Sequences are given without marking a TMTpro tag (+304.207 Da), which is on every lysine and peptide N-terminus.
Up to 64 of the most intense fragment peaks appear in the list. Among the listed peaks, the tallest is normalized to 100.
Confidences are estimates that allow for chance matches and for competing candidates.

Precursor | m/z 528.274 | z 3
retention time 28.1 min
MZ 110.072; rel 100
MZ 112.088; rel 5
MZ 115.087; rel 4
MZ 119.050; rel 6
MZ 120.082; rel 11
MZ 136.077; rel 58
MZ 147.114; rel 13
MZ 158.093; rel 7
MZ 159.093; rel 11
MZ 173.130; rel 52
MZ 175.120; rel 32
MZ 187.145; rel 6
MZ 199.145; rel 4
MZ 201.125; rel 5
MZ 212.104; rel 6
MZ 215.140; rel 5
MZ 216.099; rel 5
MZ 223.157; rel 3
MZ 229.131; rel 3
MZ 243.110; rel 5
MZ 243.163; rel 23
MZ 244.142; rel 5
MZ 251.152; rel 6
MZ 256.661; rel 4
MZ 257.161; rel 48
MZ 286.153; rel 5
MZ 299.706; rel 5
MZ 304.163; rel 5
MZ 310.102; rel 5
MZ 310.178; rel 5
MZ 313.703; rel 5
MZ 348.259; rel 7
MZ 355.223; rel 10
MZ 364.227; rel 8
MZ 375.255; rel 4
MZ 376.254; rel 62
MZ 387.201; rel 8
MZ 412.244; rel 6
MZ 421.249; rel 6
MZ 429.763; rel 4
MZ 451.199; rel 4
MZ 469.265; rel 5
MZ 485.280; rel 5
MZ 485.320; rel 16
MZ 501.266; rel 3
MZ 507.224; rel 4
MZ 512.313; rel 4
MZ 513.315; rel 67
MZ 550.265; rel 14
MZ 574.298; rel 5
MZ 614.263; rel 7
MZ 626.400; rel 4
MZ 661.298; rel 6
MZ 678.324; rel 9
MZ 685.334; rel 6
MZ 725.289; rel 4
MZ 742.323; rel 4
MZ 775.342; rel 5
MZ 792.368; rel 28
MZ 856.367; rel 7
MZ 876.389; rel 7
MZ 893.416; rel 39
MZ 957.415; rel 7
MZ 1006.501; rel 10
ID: AHLTNQYM(ox)Q(deam)R
Estimated confidence: confident
Order not fixed by the main ion series: none
Fragment annotation: 110.072 (Imm-H), 513.315 (b2), 376.254 (b1), 136.077 (Imm-Y), 257.161 (b2++), 893.416 (y7-CH4SO), 175.120 (y1), 792.368 (y6-CH4SO), 485.320 (a2), 550.265 (y4-CH4SO), 355.223 (b4-H2O++), 1006.501 (y8-CH4SO), 678.324 (y5-CH4SO), 364.227 (b4++), 387.201 (y3-CH4SO), 856.367 (y6), 957.415 (y7), 158.093 (y1-NH3), 348.259 (a1), 614.263 (y4), 421.249 (b5++), 187.145 (int(LT-CO)), 251.152 (int(HL)), 412.244 (b5-H2O++), 313.703 (b3++), 216.099 (int(TN)), 485.280 (b6++), 215.140 (int(LT)), 112.088 (Imm-R-NH3), 304.163 (y2), 286.153 (y2-H2O), 243.110 (int(NQ)), 626.400 (b3), 742.323 (y5), 507.224 (int(TNQY)), 451.199 (y3), 223.157 (int(HL-CO))

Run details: Sample from Mus musculus. Experimental condition: material: whole brain. Proteins were subjected to digestion with trypsin. Mass spectrometer: Q Exactive HF-X. Fragmentation method: HCD.